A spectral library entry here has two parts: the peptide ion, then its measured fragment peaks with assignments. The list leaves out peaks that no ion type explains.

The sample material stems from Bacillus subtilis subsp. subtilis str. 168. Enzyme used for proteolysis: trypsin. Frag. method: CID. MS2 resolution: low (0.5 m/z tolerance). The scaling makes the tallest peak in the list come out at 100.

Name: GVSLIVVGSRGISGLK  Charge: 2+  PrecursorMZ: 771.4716
339.31=13% b4-H2O+
404.29=14% y4+
470.26=17% b5+
569.39=17% b6+
593.43=13% y12++
693.63=54% y14++
725.50=18% b8+
730.66=17% y7+
817.62=17% y8+
874.59=100% y9+
875.60=34% y9+ M+1
956.63=16% y10-NH3+
968.75=14% b10+
973.63=74% y10+
974.72=32% y10+ M+1
1055.69=16% y11-NH3+
1072.70=89% y11+
1073.72=33% y11+ M+1
1138.77=31% b12+
1139.83=18% b12+ M+1
1185.81=22% y12+
1282.85=12% b14+
1396.01=28% b15+
1397.06=13% b15+ M+1
Estimated confidence: almost certain

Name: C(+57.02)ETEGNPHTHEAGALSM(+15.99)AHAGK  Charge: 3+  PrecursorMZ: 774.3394
373.25=6% b3-H2O+
391.20=8% b3+
502.27=5% b4-H2O+
646.76=6% b11++
682.52=21% b12++
691.45=5% b6+
699.03=16% y14++
711.08=9% b13++
717.41=25% y7+
718.37=8% y7+ M+1
737.51=19% b14-H2O++
746.32=15% b14++
803.06=14% b15++
816.20=57% y16++
830.46=15% y8+
831.56=7% y8+ M+1
873.37=10% y17++
901.72=64% y18++ or y9+
925.23=9% b8+
955.63=7% b18++
958.51=22% y10+
959.65=9% y10+ M+1
966.23=37% y19++
1016.78=100% y20++
1024.28=12% b19++
1029.65=8% y11+
1030.62=5% y11+ M+1
1059.50=6% b20++
Estimated confidence: almost certain

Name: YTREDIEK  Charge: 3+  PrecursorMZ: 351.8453
136.03=17% immonium Y
147.02=3% y1+
237.08=5% a2+
265.06=3% b2+
333.26=5% b5++
389.27=9% y3+
390.31=1% y3+ M+1
395.36=36% y6++
445.90=100% y7++
454.40=2% b7++
504.31=2% y4+
Estimated confidence: almost certain

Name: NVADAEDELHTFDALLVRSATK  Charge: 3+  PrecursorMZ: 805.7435
479.99=5% y9++
734.89=26% y20+++
764.77=2% b14++
786.67=5% y14++
851.25=6% y15++
908.75=12% y16++
958.54=3% y9+
973.34=14% y17++
1008.83=19% y18++
1066.37=31% y19++
1101.87=100% y20++
Estimated confidence: almost certain